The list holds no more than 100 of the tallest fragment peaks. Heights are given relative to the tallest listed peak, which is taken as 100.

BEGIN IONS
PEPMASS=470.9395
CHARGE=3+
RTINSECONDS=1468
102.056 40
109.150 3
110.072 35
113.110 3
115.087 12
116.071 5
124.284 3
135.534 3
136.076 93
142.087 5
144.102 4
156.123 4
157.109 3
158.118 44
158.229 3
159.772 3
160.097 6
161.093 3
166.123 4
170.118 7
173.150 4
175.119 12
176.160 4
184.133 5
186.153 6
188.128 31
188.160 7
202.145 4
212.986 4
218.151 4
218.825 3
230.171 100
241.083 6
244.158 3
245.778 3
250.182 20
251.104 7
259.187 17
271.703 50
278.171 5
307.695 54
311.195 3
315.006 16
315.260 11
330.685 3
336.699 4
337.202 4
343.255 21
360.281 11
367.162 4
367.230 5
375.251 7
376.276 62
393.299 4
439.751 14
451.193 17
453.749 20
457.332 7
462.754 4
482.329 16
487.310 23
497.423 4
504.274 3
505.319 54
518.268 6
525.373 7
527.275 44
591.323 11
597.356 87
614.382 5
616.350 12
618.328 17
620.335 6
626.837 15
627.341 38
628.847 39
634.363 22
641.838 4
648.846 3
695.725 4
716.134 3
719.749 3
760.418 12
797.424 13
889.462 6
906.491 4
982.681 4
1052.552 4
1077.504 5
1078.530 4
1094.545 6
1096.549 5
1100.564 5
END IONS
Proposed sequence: (+229.16)-LRDYEEK(+229.16), probability 0.99
Modifications: a TMT 6/10/11-plex tag on the N-terminus and a TMT 6/10/11-plex tag on K7
Formula: C57[13C]8H105N13[15N]2O19
Error: +3.3 ppm
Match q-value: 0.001
Source protein: Protein Hook homolog 1 (Hook1, Q8BIL5)
Position in protein: 657-663
Organism: Mus musculus
Neutral mass: 1409.797 Da
Residues the ladder does not order: none
Peak identities:
| m/z | ion |
|---|---|
| 230.17 | tag ion |
| 136.08 | imm(Y) |
| 597.36 | b3-NH3 |
| 376.28 | y1 |
| 505.32 | y2 |
| 307.70 | b3^2 |
| 102.06 | imm(E) |
| 487.31 | y2-H2O |
| 634.36 | y3 |
| 343.26 | b1 |
| 453.75 | b5^2 |
| 250.18 | b2^2 |
| 482.33 | b2-NH3 |
| 797.42 | y4 |
| 616.35 | y3-H2O |
| 760.42 | b4-NH3 |
| 315.26 | a1 |
| 889.46 | b5-NH3 |
| 518.27 | b6^2 |
| 614.38 | b3 |
| 906.49 | b5 |
| 244.16 | y2-H2O^2 |

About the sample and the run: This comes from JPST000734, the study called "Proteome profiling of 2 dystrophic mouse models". Material from Mus musculus was analysed. The sample: strain: C57BL/6 background; material: tibialis anterior muscle; health: mixed: healthy and Duchenne muscular dystrophy models; time: 80 weeks of age; multiplexed genotypes: wild type, mdx, mdx52 (3 mice each); fraction: IEF fraction 67. Digestion of the proteins employed trypsin. The spectra come from Q Exactive, and fragmentation was by HCD.